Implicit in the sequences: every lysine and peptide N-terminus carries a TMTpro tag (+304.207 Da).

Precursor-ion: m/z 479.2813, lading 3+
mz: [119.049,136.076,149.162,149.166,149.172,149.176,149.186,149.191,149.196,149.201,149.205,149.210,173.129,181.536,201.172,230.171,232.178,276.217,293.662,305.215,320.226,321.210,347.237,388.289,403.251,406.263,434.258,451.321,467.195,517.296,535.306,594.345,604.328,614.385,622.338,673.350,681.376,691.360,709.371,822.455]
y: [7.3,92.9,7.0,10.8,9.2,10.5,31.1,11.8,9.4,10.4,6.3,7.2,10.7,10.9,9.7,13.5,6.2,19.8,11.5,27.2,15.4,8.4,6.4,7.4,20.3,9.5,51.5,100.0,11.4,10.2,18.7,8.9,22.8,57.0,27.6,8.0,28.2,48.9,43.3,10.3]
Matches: {"ETSSLYK": 0.99}
Modified residues: only the fixed ones; Precursor error: +0.4 ppm; Explained intensity: 66%; Taxon: Mus musculus; Precursor neutral mass: 1434.822 Da; Order not shown by the fragments: none
Annotation:
y(1) 451.321
y(2) 614.385
b(1) 434.258
b(2) 535.306
b(3) 622.338
b(4) 709.371
b(5) 822.455
b(2)-H2O 517.296
b(3)-H2O 604.328
b(4)-H2O 691.360
a(1) 406.263
a(3) 594.345
a(4) 681.376
Y immonium 136.076
tag ion 305.215

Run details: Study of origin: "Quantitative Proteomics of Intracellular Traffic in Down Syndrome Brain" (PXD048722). The sample is from Mus musculus. Conditions of this sample: strain: Ts65Dn x B6C3F1 offspring; material: cerebral cortex synaptic fraction; extract: Triton-insoluble synaptic fraction. Proteolysis: trypsin. Tandem mass spectra were obtained on Orbitrap Fusion.